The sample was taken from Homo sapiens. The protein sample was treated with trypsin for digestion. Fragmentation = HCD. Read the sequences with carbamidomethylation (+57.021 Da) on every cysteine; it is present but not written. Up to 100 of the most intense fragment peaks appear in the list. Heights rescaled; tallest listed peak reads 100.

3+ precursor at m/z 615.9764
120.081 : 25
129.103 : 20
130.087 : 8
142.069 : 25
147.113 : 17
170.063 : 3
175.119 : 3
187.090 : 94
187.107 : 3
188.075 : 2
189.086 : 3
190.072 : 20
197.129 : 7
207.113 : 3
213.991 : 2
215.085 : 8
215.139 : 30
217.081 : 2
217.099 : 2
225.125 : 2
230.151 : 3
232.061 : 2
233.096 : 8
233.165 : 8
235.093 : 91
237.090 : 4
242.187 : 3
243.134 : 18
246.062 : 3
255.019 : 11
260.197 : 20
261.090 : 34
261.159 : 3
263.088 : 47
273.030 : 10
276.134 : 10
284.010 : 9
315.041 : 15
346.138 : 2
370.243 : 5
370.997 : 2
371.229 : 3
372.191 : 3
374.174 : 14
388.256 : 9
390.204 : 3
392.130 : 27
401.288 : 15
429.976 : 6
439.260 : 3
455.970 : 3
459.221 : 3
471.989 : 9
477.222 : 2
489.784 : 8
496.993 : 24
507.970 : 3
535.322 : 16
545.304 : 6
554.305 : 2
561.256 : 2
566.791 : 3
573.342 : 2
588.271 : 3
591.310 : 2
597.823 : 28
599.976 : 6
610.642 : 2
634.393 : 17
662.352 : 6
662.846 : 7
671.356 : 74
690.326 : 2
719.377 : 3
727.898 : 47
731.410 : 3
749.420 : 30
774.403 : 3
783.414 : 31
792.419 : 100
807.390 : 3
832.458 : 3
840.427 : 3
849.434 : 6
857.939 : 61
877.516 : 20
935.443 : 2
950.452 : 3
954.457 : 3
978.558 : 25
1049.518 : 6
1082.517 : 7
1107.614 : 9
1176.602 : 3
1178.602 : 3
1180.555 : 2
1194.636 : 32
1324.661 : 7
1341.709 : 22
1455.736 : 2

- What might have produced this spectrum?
  MMEIFSETKDVFQLK
Reliability: very strong

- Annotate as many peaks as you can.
  imm F 120.081 | y1-H2O 129.103 | y1-NH3 130.087 | y1 147.113 | internal SE-CO 189.086 | internal EI-CO 215.139 | internal SE 217.081 | internal EI-H2O 225.125 | internal TK 230.151 | internal ME-CO 233.096 | internal IF-CO 233.165 | a2 235.093 | y2-H2O 242.187 | internal EI 243.134 | y2 260.197 | internal ME 261.090 | internal IF 261.159 | b2 263.088 | internal FQ 276.134 | y3-H2O 370.243 | y3-NH3 371.229 | internal EIF-H2O 372.191 | internal MEI 374.174 | y3 388.256 | internal EIF 390.204 | b3 392.130 | y7²⁺ 439.260 | y8²⁺ 489.784 | y4 535.322 | y9-H2O²⁺ 545.304 | y9²⁺ 554.305 | y10²⁺ 597.823 | y5 634.393 | y11-H2O²⁺ 662.352 | y11-NH3²⁺ 662.846 | y11²⁺ 671.356 | y12²⁺ 727.898 | y6-H2O 731.410 | y6 749.420 | y13-H2O²⁺ 783.414 | y13²⁺ 792.419 | y14-NH3²⁺ 849.434 | y14²⁺ 857.939 | y7 877.516 | y8 978.558 | y9 1107.614 | y10 1194.636 | y11 1341.709

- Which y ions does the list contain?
  y1, y2, y3, y4, y5, y6, y7, y8, y9, y10, y11, y12, y13 and y14.

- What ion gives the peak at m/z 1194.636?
  The signal at m/z 1194.636 corresponds to y10, namely the last 10 residues (SETKDVFQLK), charge 1+.